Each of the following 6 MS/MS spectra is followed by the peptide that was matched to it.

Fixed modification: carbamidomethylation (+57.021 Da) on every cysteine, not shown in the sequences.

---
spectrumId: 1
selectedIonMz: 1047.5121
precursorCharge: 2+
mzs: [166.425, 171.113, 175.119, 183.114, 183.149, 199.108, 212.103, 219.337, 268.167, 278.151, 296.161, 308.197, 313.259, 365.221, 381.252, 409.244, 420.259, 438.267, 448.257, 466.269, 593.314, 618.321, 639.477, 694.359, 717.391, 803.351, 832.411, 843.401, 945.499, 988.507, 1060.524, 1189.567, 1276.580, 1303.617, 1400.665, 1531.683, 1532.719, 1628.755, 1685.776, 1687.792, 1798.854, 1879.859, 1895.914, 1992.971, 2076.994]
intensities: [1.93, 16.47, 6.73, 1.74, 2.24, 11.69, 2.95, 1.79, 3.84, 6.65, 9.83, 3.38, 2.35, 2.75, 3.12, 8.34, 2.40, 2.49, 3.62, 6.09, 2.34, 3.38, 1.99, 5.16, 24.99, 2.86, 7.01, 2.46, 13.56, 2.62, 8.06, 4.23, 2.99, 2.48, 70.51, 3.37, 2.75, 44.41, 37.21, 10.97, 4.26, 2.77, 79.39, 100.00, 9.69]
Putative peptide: TPPLGPMPNEDIDVSNLER
Reliability: 0.99
Also possible: none
Ions assigned:
- y18, 1992.971
- y17, 1895.914
- y12, 1400.665
- y14, 1628.755
- y15, 1685.776
- y6, 717.391
- a2, 171.113
- y8, 945.499
- b2, 199.108
- b3, 296.161
- b4, 409.244
- y9, 1060.524
- y7, 832.411
- y1, 175.119
- b3-H2O, 278.151
- b5, 466.269
- b7, 694.359
- y16, 1798.854
- y10, 1189.567
- a3, 268.167
- b5-H2O, 448.257
- y5, 618.321
- int. PPL, 308.197
- a4, 381.252
- int. PN, 212.103
- a5, 438.267
- y11, 1303.617
- y15^2, 843.401
- int. PPLGPM, 593.314

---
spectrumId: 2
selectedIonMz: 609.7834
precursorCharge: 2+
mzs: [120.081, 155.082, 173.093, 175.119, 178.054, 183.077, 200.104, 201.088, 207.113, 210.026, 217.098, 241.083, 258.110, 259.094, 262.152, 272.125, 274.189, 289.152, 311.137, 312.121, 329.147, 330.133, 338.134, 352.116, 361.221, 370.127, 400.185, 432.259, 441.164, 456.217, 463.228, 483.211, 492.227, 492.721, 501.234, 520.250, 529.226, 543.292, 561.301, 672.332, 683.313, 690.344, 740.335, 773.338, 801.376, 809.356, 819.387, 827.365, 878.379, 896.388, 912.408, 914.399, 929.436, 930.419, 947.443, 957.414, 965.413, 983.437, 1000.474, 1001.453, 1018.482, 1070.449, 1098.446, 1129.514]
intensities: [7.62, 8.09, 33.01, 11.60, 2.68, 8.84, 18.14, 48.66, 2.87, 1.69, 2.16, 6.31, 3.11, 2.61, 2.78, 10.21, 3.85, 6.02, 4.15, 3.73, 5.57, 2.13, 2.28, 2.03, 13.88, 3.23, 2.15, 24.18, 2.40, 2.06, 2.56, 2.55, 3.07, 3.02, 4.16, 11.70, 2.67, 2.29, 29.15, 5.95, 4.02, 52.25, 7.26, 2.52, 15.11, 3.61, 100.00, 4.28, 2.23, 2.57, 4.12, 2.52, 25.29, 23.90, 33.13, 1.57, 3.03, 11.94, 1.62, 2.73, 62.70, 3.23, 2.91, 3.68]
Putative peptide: AEAQEEEASVR
Reliability: 0.99
Also possible: none
Ions assigned:
- y7, 819.387
- y9, 1018.482
- y6, 690.344
- b2, 201.088
- y8, 947.443
- a2, 173.093
- y5, 561.301
- y8-H2O, 929.436
- y4, 432.259
- y8-NH3, 930.419
- int. AQ, 200.104
- y7-H2O, 801.376
- y3, 361.221
- y1, 175.119
- b3, 272.125
- b2-H2O, 183.077
- int. EE-H2O, 241.083
- y6-H2O, 672.332
- int. EAQ, 329.147
- y9-NH3^2, 501.234
- int. EAQ-H2O, 311.137
- y2, 274.189
- int. EEA-H2O, 312.121
- y10-H2O, 1129.514
- int. QE, 258.110
- y9-NH3, 1001.453
- b5, 529.226
- int. EE, 259.094
- y5-H2O, 543.292
- b4, 400.185
- int. EEA, 330.133
- y9-H2O, 1000.474

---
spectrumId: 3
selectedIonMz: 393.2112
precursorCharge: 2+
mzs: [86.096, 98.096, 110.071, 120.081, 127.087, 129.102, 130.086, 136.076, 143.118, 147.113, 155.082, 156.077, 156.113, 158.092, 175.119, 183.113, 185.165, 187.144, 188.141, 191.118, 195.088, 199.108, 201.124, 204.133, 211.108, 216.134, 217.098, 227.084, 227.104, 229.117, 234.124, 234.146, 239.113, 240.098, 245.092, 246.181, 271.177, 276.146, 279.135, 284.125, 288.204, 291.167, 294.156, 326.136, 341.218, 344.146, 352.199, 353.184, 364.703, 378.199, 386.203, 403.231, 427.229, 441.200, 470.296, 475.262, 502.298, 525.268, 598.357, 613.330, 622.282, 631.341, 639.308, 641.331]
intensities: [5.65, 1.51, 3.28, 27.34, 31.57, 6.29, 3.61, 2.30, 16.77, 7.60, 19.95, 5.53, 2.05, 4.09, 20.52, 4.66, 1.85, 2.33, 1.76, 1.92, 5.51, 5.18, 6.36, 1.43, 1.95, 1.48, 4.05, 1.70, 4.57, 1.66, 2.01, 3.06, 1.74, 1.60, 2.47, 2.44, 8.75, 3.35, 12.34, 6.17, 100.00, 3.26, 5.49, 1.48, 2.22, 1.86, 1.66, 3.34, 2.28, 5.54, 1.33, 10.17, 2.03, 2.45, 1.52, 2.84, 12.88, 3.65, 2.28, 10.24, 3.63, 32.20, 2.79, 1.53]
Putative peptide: GPEQQVK
Reliability: 0.90
Also possible: none
Ions assigned:
- y5, 631.341
- a2, 127.087
- b2, 155.082
- y4, 502.298
- y5-H2O, 613.330
- y1, 147.113
- y1-H2O, 129.102
- b3, 284.125
- b6-NH3, 622.282
- y1-NH3, 130.086
- b6, 639.308
- y2, 246.181
- y6^2, 364.703

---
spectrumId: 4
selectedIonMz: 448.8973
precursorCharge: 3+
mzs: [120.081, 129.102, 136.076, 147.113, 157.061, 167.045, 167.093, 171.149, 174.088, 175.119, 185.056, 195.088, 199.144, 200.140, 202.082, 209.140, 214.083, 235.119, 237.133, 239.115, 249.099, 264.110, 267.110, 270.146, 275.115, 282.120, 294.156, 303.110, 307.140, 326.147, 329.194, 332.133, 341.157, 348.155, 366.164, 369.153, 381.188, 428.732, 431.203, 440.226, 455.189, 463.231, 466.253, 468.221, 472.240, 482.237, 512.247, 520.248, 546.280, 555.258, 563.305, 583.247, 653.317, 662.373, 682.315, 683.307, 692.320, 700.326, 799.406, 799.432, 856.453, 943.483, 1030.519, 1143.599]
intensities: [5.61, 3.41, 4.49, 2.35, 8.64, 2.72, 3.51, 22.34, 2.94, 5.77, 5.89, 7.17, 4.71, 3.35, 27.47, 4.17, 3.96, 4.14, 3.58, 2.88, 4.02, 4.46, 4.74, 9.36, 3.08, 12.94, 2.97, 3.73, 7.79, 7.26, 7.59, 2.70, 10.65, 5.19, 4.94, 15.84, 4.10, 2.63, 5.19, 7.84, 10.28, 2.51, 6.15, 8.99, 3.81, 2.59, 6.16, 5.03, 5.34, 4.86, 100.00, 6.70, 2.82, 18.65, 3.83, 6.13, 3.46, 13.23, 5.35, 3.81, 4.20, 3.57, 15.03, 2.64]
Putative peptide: SNISSGHVPHGPR
Reliability: 0.99
Also possible: none
Ions assigned:
- y5, 563.305
- b2, 202.082
- y6, 662.373
- int. SSGH, 369.153
- y10, 1030.519
- int. SGH, 282.120
- y3, 329.194
- int. GH, 195.088
- y4, 466.253
- b7, 683.307
- b2-NH3, 185.056
- y1, 175.119
- y5-NH3, 546.280
- int. SGH-H2O, 264.110
- y8, 856.453
- int. HV-CO, 209.140
- int. PH, 235.119
- int. SGHV, 381.188
- y7, 799.432
- int. HV, 237.133
- y9, 943.483
- int. GH-CO, 167.093
- int. GHV, 294.156
- a2, 174.088
- y11, 1143.599
- y8^2, 428.732

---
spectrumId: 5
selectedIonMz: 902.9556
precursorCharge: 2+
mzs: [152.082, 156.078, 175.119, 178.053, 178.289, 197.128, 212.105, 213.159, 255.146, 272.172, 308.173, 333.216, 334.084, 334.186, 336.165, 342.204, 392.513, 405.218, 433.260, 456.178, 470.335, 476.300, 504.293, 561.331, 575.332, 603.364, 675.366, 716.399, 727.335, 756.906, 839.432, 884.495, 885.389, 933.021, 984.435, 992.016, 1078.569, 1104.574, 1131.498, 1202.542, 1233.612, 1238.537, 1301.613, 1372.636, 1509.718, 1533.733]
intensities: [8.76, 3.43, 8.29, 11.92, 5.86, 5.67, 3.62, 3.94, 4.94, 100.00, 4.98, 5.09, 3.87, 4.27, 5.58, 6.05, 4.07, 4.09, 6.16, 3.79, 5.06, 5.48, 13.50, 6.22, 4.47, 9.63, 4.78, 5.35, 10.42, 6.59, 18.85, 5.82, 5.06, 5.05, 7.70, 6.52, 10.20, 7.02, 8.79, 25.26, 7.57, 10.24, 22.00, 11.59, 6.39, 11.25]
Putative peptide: VPVHAVAFQEPENDPR
Reliability: 0.99
Also possible: none
Ions assigned:
- y2, 272.172
- y10, 1202.542
- y11, 1301.613
- b5, 504.293
- y12, 1372.636
- b14, 1533.733
- y6, 727.335
- b10, 1078.569
- b6, 603.364
- y9, 1131.498
- y1, 175.119
- y8, 984.435
- y13, 1509.718
- b4, 433.260
- b2, 197.128
- a5, 476.300
- int. VHA, 308.173
- y2-NH3, 255.146
- int. PVHAVA, 575.332
- int. PVH, 334.186

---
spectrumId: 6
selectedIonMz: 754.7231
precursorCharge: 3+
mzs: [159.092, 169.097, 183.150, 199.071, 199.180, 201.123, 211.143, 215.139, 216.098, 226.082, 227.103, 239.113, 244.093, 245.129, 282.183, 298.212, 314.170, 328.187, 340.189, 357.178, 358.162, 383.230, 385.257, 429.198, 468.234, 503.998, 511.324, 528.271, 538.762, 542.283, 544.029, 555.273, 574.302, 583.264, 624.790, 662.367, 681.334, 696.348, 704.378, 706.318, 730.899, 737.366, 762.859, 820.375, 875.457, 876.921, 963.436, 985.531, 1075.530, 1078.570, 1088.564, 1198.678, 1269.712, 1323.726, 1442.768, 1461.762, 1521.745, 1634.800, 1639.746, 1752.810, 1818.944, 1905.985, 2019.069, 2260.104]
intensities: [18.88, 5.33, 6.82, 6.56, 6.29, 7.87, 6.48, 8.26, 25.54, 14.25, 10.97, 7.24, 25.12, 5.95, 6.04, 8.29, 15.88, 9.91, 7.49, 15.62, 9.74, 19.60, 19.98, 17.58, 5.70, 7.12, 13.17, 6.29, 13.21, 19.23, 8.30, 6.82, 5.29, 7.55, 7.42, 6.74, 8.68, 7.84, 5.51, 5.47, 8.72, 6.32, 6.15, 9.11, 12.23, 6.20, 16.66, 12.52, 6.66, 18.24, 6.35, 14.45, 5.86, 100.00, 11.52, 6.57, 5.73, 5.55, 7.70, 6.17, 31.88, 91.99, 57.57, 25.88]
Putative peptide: NELSGGIMHPQISGEIVDLPR
Reliability: 0.90
Also possible: none
Ions assigned:
- y12, 1323.726
- y18, 1905.985
- y19, 2019.069
- y17, 1818.944
- a2, 216.098
- b2, 244.093
- y3, 385.257
- b3, 357.178
- b2-H2O, 226.082
- y9, 985.531
- y13-H2O, 1442.768
- int. IVD, 328.187
- y13^2, 730.899
- int. LS, 201.123
- int. LP-CO, 183.150
- y12^2, 662.367
- int. LP, 211.143

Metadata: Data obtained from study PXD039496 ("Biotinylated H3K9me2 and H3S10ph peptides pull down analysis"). Sample from Mus musculus. The digest was prepared with trypsin. The peptides were measured on Orbitrap Fusion Lumos. These are deconvoluted peaks, so an ion of higher charge, the precursor included, can appear at its 1+ m/z.